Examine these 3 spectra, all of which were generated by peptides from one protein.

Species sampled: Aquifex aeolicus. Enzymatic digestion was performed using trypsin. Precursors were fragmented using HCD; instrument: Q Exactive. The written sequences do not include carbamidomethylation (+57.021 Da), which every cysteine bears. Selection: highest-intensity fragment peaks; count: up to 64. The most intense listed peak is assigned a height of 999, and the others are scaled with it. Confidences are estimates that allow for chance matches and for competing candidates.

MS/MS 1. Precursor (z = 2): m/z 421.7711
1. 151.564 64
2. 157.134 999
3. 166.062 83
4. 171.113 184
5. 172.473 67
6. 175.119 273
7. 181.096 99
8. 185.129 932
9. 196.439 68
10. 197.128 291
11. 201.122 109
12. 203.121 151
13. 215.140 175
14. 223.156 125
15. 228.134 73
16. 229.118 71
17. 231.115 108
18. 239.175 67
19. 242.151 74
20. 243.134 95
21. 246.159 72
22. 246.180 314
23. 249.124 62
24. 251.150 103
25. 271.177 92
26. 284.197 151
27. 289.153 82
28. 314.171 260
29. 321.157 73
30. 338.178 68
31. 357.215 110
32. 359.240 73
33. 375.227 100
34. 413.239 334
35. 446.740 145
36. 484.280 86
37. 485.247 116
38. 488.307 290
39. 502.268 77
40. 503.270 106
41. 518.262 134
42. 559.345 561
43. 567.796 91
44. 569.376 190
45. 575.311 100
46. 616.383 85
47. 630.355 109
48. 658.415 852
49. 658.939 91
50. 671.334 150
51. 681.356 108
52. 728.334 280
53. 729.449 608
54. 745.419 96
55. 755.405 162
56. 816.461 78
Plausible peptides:
#1 LAVALEVK - 0.99
Peaks accounted for: 157.134 (a2); 171.113 (internal AV); 185.129 (b2); 201.122 (internal EV-CO); 215.140 (internal LE-CO); 229.118 (internal EV); 242.151 (internal AVA); 243.134 (internal LE); 246.180 (y2); 284.197 (b3); 314.171 (internal ALE); 357.215 (y3-H2O); 375.227 (y3); 413.239 (internal VALE); 488.307 (y4); 559.345 (y5); 658.415 (y6); 729.449 (y7)

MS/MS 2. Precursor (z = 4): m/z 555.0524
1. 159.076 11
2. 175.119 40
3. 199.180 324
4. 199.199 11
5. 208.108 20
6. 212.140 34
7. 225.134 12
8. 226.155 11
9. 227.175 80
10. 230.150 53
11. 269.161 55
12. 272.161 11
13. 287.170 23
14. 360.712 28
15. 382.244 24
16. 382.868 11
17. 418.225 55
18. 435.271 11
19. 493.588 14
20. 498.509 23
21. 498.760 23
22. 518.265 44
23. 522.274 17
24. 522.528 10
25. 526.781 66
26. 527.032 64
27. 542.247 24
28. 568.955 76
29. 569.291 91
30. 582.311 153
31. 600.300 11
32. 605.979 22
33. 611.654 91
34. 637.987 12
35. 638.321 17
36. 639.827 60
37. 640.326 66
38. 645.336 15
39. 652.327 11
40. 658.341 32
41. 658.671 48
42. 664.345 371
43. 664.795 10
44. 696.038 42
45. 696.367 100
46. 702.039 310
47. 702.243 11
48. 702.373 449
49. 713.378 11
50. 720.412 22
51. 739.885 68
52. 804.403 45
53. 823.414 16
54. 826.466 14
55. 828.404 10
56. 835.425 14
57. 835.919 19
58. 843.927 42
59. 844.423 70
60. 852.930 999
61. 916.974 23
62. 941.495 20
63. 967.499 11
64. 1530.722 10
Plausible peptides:
#1 ILGTKPESIDKAEDRELFR - 0.99
Peaks accounted for: 159.076 (internal GT); 175.119 (y1); 199.180 (a2); 212.140 (internal TK-H2O); 226.155 (internal KP); 227.175 (b2); 230.150 (internal TK); 269.161 (internal GTK-H2O); 272.161 (internal LGT); 287.170 (internal GTK); 360.712 (y5²⁺); 418.225 (y6²⁺); 435.271 (y3); 493.588 (y12³⁺); 498.509 (y17⁴⁺); 498.760 (y17⁴⁺ M+1); 518.265 (y8²⁺); 526.781 (y18⁴⁺); 527.032 (y18⁴⁺ M+1); 542.247 (internal PESID); 568.955 (y14³⁺); 569.291 (y14³⁺ M+1); 582.311 (y9²⁺); 611.654 (y15³⁺); 639.827 (y10²⁺); 640.326 (y10²⁺ M+1); 645.336 (y16³⁺); 664.345 (y17³⁺); 696.367 (y11²⁺); 702.039 (y18³⁺); 702.373 (y18³⁺ M+1); 720.412 (y5); 739.885 (y12²⁺); 804.403 (y13²⁺); 826.466 (b8); 843.927 (y14-H2O²⁺); 844.423 (y14-NH3²⁺); 852.930 (y14²⁺); 916.974 (y15²⁺); 967.499 (y16²⁺)

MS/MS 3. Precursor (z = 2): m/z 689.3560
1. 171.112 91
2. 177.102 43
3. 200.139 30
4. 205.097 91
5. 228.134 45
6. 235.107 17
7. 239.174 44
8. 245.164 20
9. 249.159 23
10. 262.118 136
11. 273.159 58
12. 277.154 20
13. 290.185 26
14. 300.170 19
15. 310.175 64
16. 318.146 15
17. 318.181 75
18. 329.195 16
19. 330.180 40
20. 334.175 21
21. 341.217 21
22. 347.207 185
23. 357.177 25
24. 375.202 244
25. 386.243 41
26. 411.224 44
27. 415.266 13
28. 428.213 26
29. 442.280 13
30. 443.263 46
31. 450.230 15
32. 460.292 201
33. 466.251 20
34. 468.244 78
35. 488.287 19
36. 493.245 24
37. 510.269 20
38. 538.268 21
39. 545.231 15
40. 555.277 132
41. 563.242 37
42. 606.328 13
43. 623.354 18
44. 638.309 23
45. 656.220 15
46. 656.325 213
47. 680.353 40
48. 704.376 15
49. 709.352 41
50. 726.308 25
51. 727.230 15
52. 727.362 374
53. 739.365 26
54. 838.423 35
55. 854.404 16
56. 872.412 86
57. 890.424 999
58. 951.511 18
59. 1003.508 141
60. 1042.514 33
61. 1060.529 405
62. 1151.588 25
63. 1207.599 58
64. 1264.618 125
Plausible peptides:
#1 LGFGIYATSGTYK - 0.99
Peaks accounted for: 171.112 (b2); 177.102 (internal GF-CO); 205.097 (internal GF); 235.107 (internal YA); 249.159 (internal IY-CO); 262.118 (internal GFG); 277.154 (internal IY); 290.185 (a3); 300.170 (b3-H2O); 310.175 (y2); 318.181 (b3); 334.175 (internal GIY); 347.207 (a4); 375.202 (b4); 411.224 (y3); 450.230 (y4-H2O); 460.292 (a5); 468.244 (y4); 488.287 (b5); 555.277 (y5); 638.309 (y6-H2O); 656.325 (y6); 680.353 (parent-H2O²⁺); 704.376 (b7-H2O); 709.352 (y7-H2O); 727.362 (y7); 872.412 (y8-H2O); 890.424 (y8); 1003.508 (y9); 1042.514 (y10-H2O); 1060.529 (y10); 1207.599 (y11); 1264.618 (y12)

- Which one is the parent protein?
  Carbamoyl phosphate synthase large chain, C-terminal section (carB2, O67233).

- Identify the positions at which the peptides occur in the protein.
  ILGTKPESIDKAEDRELFR (104-122), LAVALEVK (259-266), LGFGIYATSGTYK (426-438).

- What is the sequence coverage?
  Covered residues: 40/537 (7%).